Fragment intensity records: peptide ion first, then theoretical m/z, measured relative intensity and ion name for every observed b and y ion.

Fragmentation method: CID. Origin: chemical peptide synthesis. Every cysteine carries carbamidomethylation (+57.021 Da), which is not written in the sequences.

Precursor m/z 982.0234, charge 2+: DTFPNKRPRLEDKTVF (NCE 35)
478.751 <10> b8++
494.297 <130> y4
504.280 <10> y8++
556.802 <10> b9++
609.324 <30> y5
677.865 <220> b11++
694.904 <20> y11++
735.378 <680> b12++
738.367 <10> y6
751.926 <20> y12++
799.426 <110> b13++
800.452 <60> y13++
849.950 <20> b14++
851.451 <50> y7
859.442 <50> b7
873.986 <50> y14++
899.484 <160> b15++
924.510 <1000> y15++
956.495 <10> b8
1104.605 <90> y9
1112.596 <10> b9
1260.706 <20> y10
1354.723 <70> b11
1469.750 <100> b12

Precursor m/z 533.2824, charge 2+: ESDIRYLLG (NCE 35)
189.123 <210> y2
302.207 <10> y3
425.245 <20> y7++
439.224 <100> b7++
445.193 <20> b4
465.271 <50> y4
495.766 <1000> b8++
601.294 <30> b5
621.372 <110> y5
734.456 <20> y6
764.357 <20> b6
849.483 <40> y7
877.441 <260> b7

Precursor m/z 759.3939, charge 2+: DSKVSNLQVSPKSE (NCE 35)
235.092 <20> y2
331.161 <40> b3
363.187 <120> y3
430.230 <190> b4
460.240 <520> y4
517.262 <60> b5
529.777 <50> b10++
547.272 <680> y5
578.304 <20> b11++
594.317 <20> y11++
631.305 <40> b6
642.351 <40> b12++
646.341 <170> y6
658.364 <170> y12++
685.867 <240> b13++
701.880 <1000> y13++
744.389 <120> b7
774.399 <100> y7
872.447 <110> b8
887.483 <130> y8
971.516 <390> b9
1001.526 <130> y9
1058.548 <430> b10
1088.558 <600> y10
1155.600 <20> b11
1187.627 <310> y11
1283.695 <50> b12

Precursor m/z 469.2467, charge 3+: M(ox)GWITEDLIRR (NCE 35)
175.119 <20> y1
205.064 <39> b2
279.198 <78> y4++
336.711 <59> y5++
391.143 <216> b3
401.233 <78> y6++
451.756 <529> y7++
508.298 <1000> y8++
601.338 <392> y9++
629.849 <333> y10++

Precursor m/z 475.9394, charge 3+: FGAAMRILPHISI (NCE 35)
205.097 <120> b2
219.134 <70> y2
235.142 <20> y4++
276.134 <40> b3
332.218 <20> y3
347.171 <20> b4
374.202 <30> b7++
396.753 <40> y7++
430.744 <70> b8++
469.277 <30> y4
540.323 <90> y9++
547.800 <210> b10++
566.330 <180> y5
575.842 <190> y10++
604.342 <210> b11++
611.360 <750> y11++
634.313 <20> b6
639.871 <1000> y12++
647.858 <160> b12++
679.414 <10> y6
747.397 <20> b7
860.481 <20> b8

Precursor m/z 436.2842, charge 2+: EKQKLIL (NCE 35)
245.186 <400> y2
370.737 <1000> b6++
371.763 <600> y6++
486.365 <200> y4
614.424 <600> y5
740.466 <400> b6

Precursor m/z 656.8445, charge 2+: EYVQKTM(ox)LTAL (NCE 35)
203.139 <138> y2
293.113 <224> b2
304.187 <138> y3
375.195 <52> b6++
392.182 <172> b3
417.271 <86> y4
461.257 <69> y8++
505.255 <52> b8++
510.792 <345> y9++
520.240 <155> b4
555.779 <259> b9++
564.306 <241> y5
591.297 <1000> b10++
648.335 <689> b5
665.354 <69> y6
749.383 <52> b6
793.449 <672> y7
896.418 <86> b7
921.507 <569> y8
1009.502 <224> b8
1020.576 <259> y9
1110.550 <190> b9
1181.587 <34> b10

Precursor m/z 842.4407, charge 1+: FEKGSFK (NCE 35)
277.118 <40> b2
294.181 <40> y2
381.213 <90> y3
405.213 <60> b3
438.235 <660> y4
462.235 <140> b4
549.267 <340> b5
566.330 <1000> y5
695.372 <60> y6
696.335 <720> b6

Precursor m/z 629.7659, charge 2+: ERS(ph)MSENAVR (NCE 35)
274.187 <190> y2
286.151 <100> b2
294.659 <20> y5++
338.175 <50> y6++
345.224 <190> y3
400.636 <50> b6++
403.695 <100> y7++
453.149 <150> b3
459.267 <560> y4
487.194 <180> y8++
493.176 <20> b8++
542.710 <50> b9++
565.245 <1000> y9++
588.310 <500> y5
671.222 <50> b5
675.342 <530> y6
800.264 <40> b6
806.383 <410> y7
914.307 <20> b7
973.381 <180> y8
985.344 <20> b8
1084.413 <120> b9
1129.482 <30> y9

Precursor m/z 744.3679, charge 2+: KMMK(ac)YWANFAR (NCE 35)
246.156 <20> y2
260.143 <40> b2
382.696 <20> y6++
391.183 <50> b3
393.224 <100> y3
464.227 <20> y7++
507.267 <180> y4
548.259 <20> b8++
549.280 <60> y8++
561.289 <240> b4
578.305 <370> y5
614.800 <120> y9++
621.794 <20> b9++
657.312 <20> b10++
680.320 <190> y10++
724.352 <210> b5
764.384 <640> y6
910.431 <160> b6
927.447 <1000> y7
981.469 <130> b7
1095.511 <60> b8
1097.553 <340> y8
1228.593 <600> y9
1242.580 <70> b9
1313.617 <140> b10
1359.634 <530> y10

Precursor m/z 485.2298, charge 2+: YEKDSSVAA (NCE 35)
161.092 <188> y2
293.113 <225> b2
347.193 <25> y4
355.653 <38> b6++
405.187 <125> b7++
421.208 <62> b3
434.225 <25> y5
440.706 <1000> b8++
549.251 <38> y6
623.267 <50> b5
677.346 <400> y7
710.299 <25> b6
809.368 <625> b7
880.405 <75> b8

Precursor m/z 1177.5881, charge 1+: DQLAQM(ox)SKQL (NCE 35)
357.177 <30> b3
388.255 <30> y3
428.214 <40> b4
475.287 <40> y4
556.273 <80> b5
622.323 <210> y5
703.308 <200> b6
750.381 <80> y6
790.340 <140> b7
821.419 <200> y7
918.435 <300> b8
934.503 <150> y8
1046.494 <1000> b9
1062.561 <520> y9

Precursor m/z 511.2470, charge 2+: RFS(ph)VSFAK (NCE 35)
147.113 <110> y1
218.150 <290> y2
276.163 <50> y5++
304.177 <500> b2
329.141 <40> b5++
365.218 <370> y3
433.196 <70> y7++
438.194 <20> b7++
452.250 <490> y4
471.175 <1000> b3
551.319 <900> y5
570.244 <50> b4
657.276 <50> b5
718.317 <330> y6
804.344 <150> b6
865.386 <60> y7
875.381 <680> b7

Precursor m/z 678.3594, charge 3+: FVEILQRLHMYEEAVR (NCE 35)
247.144 <50> b2
274.187 <20> y2
302.158 <30> y5++
345.224 <30> y3
376.187 <50> b3
383.690 <20> y6++
443.761 <40> b7++
449.210 <20> y7++
474.267 <60> y4
489.271 <70> b4
500.303 <10> b8++
517.740 <40> y8++
568.832 <190> b9++
574.282 <60> y9++
602.355 <50> b5
603.310 <110> y5
634.353 <180> b10++
652.332 <90> y10++
715.884 <60> b11++
716.362 <170> y11++
730.413 <30> b6
766.373 <160> y6
772.904 <350> y12++
780.406 <50> b12++
829.446 <280> y13++
844.927 <50> b13++
880.445 <60> b14++
886.515 <70> b7
893.967 <1000> y14++
897.413 <170> y7
929.980 <50> b15++
943.501 <120> y15++
999.599 <70> b8
1034.472 <40> y8
1136.657 <20> b9